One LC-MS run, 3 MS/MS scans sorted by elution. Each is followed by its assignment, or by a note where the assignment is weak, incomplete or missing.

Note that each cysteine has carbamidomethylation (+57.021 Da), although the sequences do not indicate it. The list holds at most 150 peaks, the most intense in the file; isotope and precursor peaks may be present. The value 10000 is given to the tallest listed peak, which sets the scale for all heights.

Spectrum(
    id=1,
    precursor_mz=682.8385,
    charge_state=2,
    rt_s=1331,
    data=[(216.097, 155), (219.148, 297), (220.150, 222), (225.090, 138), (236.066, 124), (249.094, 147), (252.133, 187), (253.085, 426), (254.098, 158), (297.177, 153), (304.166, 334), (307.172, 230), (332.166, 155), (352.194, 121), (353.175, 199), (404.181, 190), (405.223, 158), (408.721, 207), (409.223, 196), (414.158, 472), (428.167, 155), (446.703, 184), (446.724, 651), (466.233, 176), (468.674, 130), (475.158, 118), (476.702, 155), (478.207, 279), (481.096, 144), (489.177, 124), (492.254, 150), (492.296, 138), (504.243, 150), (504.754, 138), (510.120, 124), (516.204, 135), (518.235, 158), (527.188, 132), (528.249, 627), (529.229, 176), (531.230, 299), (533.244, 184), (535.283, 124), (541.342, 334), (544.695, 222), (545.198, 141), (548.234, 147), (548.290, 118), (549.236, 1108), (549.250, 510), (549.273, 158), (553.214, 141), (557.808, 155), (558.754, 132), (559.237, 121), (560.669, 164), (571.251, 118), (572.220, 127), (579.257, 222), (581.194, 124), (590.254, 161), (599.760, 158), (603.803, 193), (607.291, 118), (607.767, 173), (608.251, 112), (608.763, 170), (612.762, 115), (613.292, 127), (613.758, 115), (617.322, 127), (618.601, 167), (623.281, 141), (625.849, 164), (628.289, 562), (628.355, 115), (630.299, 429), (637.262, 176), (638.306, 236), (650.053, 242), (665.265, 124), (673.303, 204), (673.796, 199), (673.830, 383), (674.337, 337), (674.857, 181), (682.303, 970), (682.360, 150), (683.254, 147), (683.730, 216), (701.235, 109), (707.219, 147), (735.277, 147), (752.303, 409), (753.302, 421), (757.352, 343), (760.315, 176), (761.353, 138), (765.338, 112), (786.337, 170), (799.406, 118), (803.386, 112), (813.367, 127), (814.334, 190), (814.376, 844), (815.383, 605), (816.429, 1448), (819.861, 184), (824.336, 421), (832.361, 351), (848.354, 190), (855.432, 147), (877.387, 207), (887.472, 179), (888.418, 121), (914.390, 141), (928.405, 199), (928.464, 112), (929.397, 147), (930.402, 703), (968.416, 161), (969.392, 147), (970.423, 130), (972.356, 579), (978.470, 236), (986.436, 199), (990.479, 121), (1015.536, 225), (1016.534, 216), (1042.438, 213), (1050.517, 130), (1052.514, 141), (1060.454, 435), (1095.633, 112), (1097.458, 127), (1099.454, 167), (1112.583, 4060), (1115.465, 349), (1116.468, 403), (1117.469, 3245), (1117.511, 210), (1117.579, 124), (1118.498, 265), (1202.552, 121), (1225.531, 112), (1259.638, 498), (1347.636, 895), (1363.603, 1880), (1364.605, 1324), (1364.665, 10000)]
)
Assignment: DHPQAPLNPYGR
Estimated probability: 0.65
What each peak is: y7++ 408.721 | y7++ iso1 409.223 | b4 478.207 | y4 492.254 | b5-H2O 531.230 | y10-NH3++ 548.290 | b5 549.236 | b10-NH3++ 558.754 | b6-H2O 628.289 | p-H2O++ 673.830 | p-H2O++ iso1 674.337 | y7-NH3 799.406 | y7 816.429 | y8 887.472 | y9 1015.536 | y9 iso1 1016.534 | y10 1112.583 | p 1364.665

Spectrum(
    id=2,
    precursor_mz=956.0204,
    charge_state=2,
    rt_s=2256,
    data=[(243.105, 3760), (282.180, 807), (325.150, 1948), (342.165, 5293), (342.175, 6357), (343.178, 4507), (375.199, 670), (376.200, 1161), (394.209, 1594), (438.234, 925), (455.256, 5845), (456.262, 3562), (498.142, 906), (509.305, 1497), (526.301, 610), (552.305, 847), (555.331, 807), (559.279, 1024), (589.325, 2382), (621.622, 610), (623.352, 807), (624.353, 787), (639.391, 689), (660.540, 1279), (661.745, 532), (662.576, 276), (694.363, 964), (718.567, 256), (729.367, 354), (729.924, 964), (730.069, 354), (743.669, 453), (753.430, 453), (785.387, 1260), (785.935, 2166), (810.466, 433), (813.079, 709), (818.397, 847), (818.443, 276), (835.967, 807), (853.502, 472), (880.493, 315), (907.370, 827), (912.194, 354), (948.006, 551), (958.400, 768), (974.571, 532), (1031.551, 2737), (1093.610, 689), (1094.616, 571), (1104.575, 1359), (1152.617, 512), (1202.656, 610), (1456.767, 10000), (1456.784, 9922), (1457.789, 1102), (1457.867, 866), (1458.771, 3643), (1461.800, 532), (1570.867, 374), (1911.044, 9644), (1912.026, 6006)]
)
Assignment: NQVIPASVAGGVGATLTNGGK
Estimated probability: 0.85
Error: +2.1 ppm; Bond coverage: 9 of 20; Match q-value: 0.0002; Taxon: Caulobacter vibrioides; Order not shown by the fragments: N1-Q2, S7-A9, G10-V12, G13-T15, L16-T17, N18-K21
What each peak is: b2 243.105 | internal IPA 282.180 | b3-NH3 325.150 | b3 342.175 | y4 375.199 | b4-NH3 438.234 | b4 455.256 | b4 iso1 456.262 | b5 552.305 | y6 589.325 | b6 623.352 | y9 818.443 | b9 880.493 | y12 1031.551 | b12 1093.610 | b12 iso1 1094.616 | y17 1456.767

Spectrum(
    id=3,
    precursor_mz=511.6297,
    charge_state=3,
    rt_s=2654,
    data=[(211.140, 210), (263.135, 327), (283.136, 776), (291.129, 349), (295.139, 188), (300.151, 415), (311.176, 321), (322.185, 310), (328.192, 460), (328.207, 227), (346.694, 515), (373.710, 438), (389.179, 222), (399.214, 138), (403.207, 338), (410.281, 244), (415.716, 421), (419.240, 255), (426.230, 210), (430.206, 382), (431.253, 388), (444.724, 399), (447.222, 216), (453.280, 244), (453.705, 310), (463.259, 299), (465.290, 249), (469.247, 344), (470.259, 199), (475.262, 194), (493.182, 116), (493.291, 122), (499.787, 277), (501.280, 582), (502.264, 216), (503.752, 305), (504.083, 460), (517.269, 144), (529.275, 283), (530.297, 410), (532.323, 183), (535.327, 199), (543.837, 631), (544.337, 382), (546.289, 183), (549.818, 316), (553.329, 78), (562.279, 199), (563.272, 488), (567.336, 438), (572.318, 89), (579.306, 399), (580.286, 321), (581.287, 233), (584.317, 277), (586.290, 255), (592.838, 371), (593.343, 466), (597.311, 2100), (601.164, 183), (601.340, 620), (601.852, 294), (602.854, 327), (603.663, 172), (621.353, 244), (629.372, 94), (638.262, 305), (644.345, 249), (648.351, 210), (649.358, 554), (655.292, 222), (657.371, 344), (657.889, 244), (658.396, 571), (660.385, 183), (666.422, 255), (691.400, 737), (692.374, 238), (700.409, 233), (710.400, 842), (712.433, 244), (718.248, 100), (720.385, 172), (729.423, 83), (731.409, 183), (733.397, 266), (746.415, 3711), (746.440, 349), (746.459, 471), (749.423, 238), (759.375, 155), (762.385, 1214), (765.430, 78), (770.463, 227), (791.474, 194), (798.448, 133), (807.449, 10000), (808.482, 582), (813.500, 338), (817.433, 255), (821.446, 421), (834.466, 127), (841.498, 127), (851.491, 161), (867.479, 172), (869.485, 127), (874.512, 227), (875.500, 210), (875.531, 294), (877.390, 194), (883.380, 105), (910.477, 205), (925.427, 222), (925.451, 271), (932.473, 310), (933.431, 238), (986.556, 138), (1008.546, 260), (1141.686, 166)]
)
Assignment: FAIDVLKPGGAFVAK
Estimated probability: 0.99
Error: -5.9 ppm; Bond coverage: 8 of 14; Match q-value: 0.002; Taxon: Caulobacter vibrioides; Order not shown by the fragments: F1-A2, A11-K15
What each peak is: y8++ 373.710 | b4 447.222 | b10++ 499.787 | y5 535.327 | y11++ 543.837 | y11++ iso1 544.337 | b5 546.289 | y12-NH3++ 592.838 | y12-NH3++ iso1 593.343 | y12++ 601.340 | y7 649.358 | y13++ 657.889 | y8 746.415 | b8-NH3 867.479 | y9 874.512

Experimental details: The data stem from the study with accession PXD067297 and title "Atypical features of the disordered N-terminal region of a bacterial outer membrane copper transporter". Organism of origin: Caulobacter vibrioides NA1000. Sample details: strain: NA1000; medium: PYE. Proteins were digested with trypsin. The measurements were made on timsTOF Pro.